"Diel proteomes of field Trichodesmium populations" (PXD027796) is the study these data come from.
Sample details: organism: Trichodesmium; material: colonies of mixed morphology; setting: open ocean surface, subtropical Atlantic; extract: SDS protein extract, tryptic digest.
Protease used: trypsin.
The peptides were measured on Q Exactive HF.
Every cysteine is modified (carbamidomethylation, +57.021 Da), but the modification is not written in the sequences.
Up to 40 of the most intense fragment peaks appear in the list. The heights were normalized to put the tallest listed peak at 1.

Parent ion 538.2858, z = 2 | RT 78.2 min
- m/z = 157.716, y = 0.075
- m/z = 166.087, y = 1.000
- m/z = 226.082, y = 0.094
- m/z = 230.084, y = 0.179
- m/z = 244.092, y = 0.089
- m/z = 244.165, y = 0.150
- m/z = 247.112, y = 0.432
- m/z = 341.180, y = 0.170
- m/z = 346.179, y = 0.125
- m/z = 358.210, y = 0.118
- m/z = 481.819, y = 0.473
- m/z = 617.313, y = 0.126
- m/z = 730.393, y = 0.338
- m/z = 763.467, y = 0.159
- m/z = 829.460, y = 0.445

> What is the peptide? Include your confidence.
- VM[Oxidation]VICVNPK (very strong)

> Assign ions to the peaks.
| m/z | ion |
|---|---|
| 244.165 | y2 |
| 247.112 | b2 |
| 341.180 | y3-NH3 |
| 346.179 | b3 |
| 358.210 | y3 |
| 617.313 | y5 |
| 730.393 | y6 |
| 829.460 | y7 |

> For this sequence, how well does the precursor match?
A theoretical m/z of 538.2856 puts the error at +0.4 ppm.

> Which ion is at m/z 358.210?
The annotation at m/z 358.210 is y3, which stands for the last 3 residues (NPK), charge 1+.

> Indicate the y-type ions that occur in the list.
y2, y3, y5, y6 and y7.

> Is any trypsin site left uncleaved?
No missed cleavages.